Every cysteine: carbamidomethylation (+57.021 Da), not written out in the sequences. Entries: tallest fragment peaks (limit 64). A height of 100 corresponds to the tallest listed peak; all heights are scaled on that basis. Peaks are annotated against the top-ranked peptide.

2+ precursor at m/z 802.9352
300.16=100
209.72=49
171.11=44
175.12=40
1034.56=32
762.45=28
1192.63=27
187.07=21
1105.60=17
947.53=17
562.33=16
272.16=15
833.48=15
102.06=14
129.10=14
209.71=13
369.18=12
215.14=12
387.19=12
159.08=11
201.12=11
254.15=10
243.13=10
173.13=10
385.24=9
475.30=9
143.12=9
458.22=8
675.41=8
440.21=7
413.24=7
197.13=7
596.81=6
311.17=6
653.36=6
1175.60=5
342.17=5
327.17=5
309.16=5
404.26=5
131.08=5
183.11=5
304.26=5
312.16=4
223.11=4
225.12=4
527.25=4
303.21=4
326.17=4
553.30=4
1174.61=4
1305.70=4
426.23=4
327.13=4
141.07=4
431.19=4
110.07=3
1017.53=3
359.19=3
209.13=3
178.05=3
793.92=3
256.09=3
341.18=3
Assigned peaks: y1+ (175.12), y2+ (303.21), y3+ (404.26), y4+ (475.30), y5+ (562.33), y6+ (675.41), y7+ (762.45), y8+ (833.48), y9+ (947.53), y10+ (1034.56), y11+ (1105.60), y11++ (553.30), y12+ (1192.63), y12++ (596.81), y13+ (1305.70), y13++ (653.36), b2+ (171.11), b3+ (300.16), b4+ (413.24), y10-NH3+ (1017.53), y12-H2O+ (1174.61), y12-NH3+ (1175.60), a2+ (143.12), a3+ (272.16), a4+ (385.24), prec-H2O++ (793.92), int. SA-CO (131.08), int. SA-H2O (141.07), int. SA (159.08), int. LS-CO (173.13), int. LS-H2O (183.11), int. GE (187.07), int. LS (201.12), int. EL-CO (215.14), int. EL-H2O (225.12), int. EL (243.13), int. LSAS (359.19), int. GELS (387.19), imm. E (102.06)
Peptide: IGELSASNASLSATKR
Chance of being right: 99%
Modifications: none
Chemical formula: C66H117N21O25
Calculated mass: 1603.8529 Da
Share of listed intensity explained: 75%
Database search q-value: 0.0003

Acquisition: The sample comes from Macrostomum lignano. Conditions of this sample: strain: DV1. Proteins were subjected to digestion with trypsin. Mass spectrometer Q Exactive, fragmentation HCD.